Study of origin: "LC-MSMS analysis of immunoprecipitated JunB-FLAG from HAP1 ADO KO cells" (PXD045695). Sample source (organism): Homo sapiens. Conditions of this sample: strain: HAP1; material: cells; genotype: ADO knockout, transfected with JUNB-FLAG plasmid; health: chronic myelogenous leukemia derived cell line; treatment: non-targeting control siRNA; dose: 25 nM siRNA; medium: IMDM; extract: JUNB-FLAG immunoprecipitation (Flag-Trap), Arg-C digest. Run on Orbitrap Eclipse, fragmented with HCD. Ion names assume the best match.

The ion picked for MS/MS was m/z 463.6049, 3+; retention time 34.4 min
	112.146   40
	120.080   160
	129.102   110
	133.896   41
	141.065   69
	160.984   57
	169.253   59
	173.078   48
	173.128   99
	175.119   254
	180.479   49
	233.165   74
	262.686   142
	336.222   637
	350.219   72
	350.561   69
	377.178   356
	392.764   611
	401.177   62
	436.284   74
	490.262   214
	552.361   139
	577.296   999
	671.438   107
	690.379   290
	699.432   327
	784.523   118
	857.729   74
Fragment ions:
- y1, 175.119
- y3, 377.178
- y4, 490.262
- y5, 577.296
- y6, 690.379
- b5, 552.361
- b6, 699.432
- b6 2+, 350.219
- a6, 671.438
- immonium F, 120.080
Peptide call: RPKGLFISISDR, 99%
Modifications: none; Mass error: -0.5 ppm; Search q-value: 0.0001; Source protein: NAD-dependent malic enzyme, mitochondrial (ME2, P23368); Species: Homo sapiens